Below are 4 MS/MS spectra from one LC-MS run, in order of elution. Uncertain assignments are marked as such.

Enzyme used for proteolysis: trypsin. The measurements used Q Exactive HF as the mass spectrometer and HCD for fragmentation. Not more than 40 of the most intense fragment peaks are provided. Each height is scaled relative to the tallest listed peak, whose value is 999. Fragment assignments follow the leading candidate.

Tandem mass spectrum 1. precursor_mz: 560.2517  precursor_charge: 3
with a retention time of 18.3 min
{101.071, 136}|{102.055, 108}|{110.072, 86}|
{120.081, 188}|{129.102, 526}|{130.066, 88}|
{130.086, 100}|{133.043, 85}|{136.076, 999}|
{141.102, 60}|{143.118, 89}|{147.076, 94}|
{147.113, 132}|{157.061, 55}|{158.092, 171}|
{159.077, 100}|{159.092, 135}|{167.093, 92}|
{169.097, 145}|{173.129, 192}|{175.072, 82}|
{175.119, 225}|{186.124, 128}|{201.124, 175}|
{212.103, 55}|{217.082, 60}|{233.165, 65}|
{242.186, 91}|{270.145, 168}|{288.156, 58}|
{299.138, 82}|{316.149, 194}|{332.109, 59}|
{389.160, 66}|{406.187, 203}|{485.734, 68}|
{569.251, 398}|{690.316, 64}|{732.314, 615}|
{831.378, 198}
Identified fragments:
  175.12 y1 +R
  406.19 y3 +C[Carbamidomethyl]A
  569.25 y4 +Y
  732.31 y5 +Y
  831.38 y6 +V
  175.07 b2 +SS
  288.16 b3 +L
  158.09 y1-NH3
  389.16 y3-NH3
  157.06 b2-H2O
  270.15 b3-H2O
  147.08 a2
  159.08 AS internal
  173.13 SL-CO internal
  201.12 SL internal
  217.08 SE internal
  332.11 SED internal
  102.06 immonium E
  133.04 immonium C(cam)
  136.08 immonium Y
Rank 1: SSLASEDSAVYYC[Carbamidomethyl]AR
Conf.: very strong, 99%
Theoretical neutral mass: 1677.7305 Da; Mass error: +1.7 ppm; Matched intensity: 62%; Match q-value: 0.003

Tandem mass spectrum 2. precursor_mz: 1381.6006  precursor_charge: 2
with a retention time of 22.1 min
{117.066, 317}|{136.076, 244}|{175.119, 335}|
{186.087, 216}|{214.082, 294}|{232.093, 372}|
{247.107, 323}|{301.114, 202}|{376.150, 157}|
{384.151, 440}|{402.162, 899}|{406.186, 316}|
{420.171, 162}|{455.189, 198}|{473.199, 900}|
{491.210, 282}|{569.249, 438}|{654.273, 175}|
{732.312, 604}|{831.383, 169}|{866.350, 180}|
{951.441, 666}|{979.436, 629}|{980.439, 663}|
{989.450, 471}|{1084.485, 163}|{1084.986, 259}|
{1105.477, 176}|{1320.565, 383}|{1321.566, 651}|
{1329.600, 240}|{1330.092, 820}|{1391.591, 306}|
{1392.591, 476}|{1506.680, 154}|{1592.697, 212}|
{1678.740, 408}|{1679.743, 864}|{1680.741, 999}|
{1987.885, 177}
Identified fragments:
  175.12 y1 +R
  406.19 y3 +C[Carbamidomethyl]A
  569.25 y4 +Y
  732.31 y5 +Y
  831.38 y6 +V
  989.45 y8 +SA
  232.09 b2 +[Carbamidomethyl]-SS
  420.17 b4 +ST
  491.21 b5 +A
  654.27 b6 +Y
  980.44 y17-H2O(2+)
  214.08 b2-H2O
  301.11 b3-H2O
  402.16 b4-H2O
  473.20 b5-H2O
  117.07 a1
  136.08 immonium Y
Rank 1: [Carbamidomethyl]-SSSTAYMELNSLTSEDSAVYYC[Carbamidomethyl]AR
Conf.: weak, 40%

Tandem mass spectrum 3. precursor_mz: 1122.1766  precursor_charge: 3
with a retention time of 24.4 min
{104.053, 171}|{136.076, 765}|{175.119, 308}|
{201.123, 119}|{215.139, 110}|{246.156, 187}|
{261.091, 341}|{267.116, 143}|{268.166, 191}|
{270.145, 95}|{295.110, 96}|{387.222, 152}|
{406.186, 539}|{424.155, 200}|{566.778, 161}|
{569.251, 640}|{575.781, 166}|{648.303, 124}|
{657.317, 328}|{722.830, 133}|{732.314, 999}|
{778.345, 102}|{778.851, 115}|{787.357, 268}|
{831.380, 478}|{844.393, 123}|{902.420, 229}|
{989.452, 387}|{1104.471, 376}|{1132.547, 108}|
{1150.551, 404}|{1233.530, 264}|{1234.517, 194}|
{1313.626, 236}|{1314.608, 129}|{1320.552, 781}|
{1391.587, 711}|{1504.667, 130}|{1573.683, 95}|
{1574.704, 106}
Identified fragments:
  175.12 y1 +R
  246.16 y2 +A
  406.19 y3 +C[Carbamidomethyl]
  569.25 y4 +Y
  732.31 y5 +Y
  831.38 y6 +V
  902.42 y7 +A
  989.45 y8 +S
  1104.47 y9 +D
  1233.53 y10 +E
  1320.55 y11 +S
  1391.59 y12 +A
  1504.67 y13 +L
  387.22 b4
  722.83 b14(2+)
  787.36 b15(2+) +Q[Deamidated]
  268.17 b3-H2O
  778.35 b15-H2O(2+)
  778.85 b15-NH3(2+)
  201.12 LS internal
  215.14 TL internal
  104.05 immonium M
  136.08 immonium Y
Rank 1: ATLTADKSSSTAYM[Oxidation]Q[Deamidated]LSSLASEDSAVYYC[Carbamidomethyl]AR
Conf.: strong, 90%
Theoretical neutral mass: 3363.5123 Da; Mass error: -1.3 ppm; Matched intensity: 73%

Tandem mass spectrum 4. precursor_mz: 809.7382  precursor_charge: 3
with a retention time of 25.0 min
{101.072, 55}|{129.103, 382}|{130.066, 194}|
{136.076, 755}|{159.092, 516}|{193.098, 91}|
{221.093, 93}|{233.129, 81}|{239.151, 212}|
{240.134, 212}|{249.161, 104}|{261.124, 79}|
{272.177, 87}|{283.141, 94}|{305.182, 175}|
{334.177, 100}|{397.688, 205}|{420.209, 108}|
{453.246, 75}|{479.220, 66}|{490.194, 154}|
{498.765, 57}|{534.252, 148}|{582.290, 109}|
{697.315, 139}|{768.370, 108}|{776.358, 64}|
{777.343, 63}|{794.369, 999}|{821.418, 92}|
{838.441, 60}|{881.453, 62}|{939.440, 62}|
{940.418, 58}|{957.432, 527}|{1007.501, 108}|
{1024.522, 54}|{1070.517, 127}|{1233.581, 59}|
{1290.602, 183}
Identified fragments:
  305.18 y3 +GTK
  420.21 y4 +D
  534.25 y5 +N
  697.32 y6 +Y
  794.37 y7 +P
  397.69 y7(2+)
  957.43 y8 +Y
  479.22 y8(2+)
  1070.52 y9 +I
  1233.58 y10 +Y
  1290.60 y11 +G
  838.44 b8
  1024.52 b9 +W
  129.10 y1-H2O
  776.36 y7-H2O
  777.34 y7-NH3
  239.15 b2-H2O
  240.13 b2-NH3
  821.42 b8-NH3
  1007.50 b9-NH3
  101.07 a1
  193.10 GY-CO internal
  221.09 GY internal
  233.13 YP-CO internal
  261.12 YP internal
  283.14 PGQ internal
  334.18 IGY internal
  453.25 PGQGL internal
  490.19 PYND internal
  582.29 PGQGLE internal
  136.08 immonium Y
  159.09 immonium W
Rank 1: QKPGQGLEWIGYIYPYNDGTK
Conf.: moderate, 75%